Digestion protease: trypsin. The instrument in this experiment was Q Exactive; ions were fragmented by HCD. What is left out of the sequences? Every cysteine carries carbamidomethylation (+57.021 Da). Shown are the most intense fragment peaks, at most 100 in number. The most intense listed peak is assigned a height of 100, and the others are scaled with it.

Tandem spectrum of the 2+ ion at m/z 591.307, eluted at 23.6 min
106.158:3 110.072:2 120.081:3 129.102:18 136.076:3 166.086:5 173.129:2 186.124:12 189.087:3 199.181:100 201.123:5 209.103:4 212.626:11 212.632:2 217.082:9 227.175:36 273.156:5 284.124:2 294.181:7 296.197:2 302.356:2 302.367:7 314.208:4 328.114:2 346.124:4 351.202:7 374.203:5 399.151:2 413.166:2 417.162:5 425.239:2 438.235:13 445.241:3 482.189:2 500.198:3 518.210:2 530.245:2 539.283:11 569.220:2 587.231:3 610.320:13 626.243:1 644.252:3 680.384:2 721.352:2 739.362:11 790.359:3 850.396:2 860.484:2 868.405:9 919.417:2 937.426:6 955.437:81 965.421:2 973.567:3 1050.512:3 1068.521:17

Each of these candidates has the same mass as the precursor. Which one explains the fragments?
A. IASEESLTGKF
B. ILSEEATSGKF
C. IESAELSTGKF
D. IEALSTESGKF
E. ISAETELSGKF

B, namely ILSEEATSGKF.

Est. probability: 0.99
Peak labels: immonium F at 120.08, y1 at 166.09, internal LS-CO at 173.13, internal GK at 186.12, internal TS at 189.09, a2 at 199.18, internal LS at 201.12, internal SE at 217.08, b2 at 227.18, internal SGK at 273.16, y2 at 294.18, b3-H2O at 296.20, b3 at 314.21, internal SEE-H2O at 328.11, internal SEE at 346.12, y3 at 351.20, internal TSGK at 374.20, internal SEEA at 417.16, b4-H2O at 425.24, y4 at 438.24, y5 at 539.28, y6 at 610.32, y7-H2O at 721.35, y7 at 739.36, y8-H2O at 850.40, y8 at 868.41, y9-H2O at 937.43, y9 at 955.44, y10-H2O at 1050.51, y10 at 1068.52